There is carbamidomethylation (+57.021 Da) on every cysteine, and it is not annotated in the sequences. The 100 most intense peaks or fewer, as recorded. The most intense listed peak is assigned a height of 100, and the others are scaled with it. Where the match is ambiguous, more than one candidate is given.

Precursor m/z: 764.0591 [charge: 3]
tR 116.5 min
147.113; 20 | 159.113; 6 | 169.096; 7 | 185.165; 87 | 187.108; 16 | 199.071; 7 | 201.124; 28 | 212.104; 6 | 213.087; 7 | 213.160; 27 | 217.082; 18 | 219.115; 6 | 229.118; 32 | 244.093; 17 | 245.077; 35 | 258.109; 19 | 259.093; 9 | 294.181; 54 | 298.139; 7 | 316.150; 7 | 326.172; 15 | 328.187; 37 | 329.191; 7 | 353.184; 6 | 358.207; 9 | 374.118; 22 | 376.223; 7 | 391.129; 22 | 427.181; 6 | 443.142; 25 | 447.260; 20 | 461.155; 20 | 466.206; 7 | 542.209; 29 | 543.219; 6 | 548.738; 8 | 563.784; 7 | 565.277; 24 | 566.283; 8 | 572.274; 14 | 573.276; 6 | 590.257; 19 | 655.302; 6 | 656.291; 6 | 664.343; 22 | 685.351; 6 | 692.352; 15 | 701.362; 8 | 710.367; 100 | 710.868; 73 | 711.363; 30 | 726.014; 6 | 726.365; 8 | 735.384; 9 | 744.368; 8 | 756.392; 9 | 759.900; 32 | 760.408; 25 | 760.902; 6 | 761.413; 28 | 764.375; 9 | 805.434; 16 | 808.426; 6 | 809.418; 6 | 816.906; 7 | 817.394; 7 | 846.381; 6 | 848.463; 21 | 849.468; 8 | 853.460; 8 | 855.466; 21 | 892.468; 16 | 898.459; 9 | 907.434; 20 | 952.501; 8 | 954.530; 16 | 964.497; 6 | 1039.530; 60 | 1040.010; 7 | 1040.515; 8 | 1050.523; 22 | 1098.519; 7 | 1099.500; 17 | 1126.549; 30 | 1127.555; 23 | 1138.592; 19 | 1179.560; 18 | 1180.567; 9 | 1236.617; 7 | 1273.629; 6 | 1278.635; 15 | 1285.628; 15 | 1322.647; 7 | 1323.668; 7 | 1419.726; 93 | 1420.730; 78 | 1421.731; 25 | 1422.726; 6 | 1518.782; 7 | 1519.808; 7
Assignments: 147.113 y1 +K, 294.181 y2 +F, 572.274 y4 +YD, 685.351 y5 +I, 756.392 y6 +A, 855.466 y7 +V, 954.530 y8 +V, 1419.726 y13, 710.367 y13++, 1518.782 y14 +V, 759.900 y14++, 213.160 b2 +VL, 328.187 b3 +D, 701.362 y13-H2O++, 185.165 a2, 298.139 internal-ESV-H2O, 316.150 internal-ESV, 374.118 internal-DEE, 447.260 internal-VAIY, 461.155 internal-DEES, 466.206 internal-PSGSH, 565.277 internal-PSGSHV, 329.191 b3 isotope, 566.283 internal-PSGSHV isotope, 573.276 y4 isotope, 710.868 y13++ isotope, 711.363 y13++ 2nd isotope, 760.408 y14++ isotope, 1420.730 y13 isotope, 1421.731 y13 2nd isotope, 1422.726 y13 3rd isotope
Candidates, best first: {"VLDEESVVPSGSHVVAIYDFK": "almost certain"}
Theoretical neutral mass: 2289.1529 Da | Error: +1.1 ppm | Explained intensity: 49% | Backbone bonds with an ion: 11 of 20 | Organism: Bdellovibrio bacteriovorus | Neutral mass: 2289.155 Da

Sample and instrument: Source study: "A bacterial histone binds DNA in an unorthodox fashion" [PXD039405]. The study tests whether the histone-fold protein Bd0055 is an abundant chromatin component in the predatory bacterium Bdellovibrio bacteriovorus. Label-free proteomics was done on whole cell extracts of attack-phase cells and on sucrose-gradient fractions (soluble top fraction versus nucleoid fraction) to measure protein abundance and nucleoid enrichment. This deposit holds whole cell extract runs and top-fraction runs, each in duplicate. Sample conditions: organism: Bdellovibrio bacteriovorus; material: cells; extract: whole cell extract; method: Q Exactive, HCD, 120 min gradient. Protein cleavage by trypsin. Fragmentation used: HCD.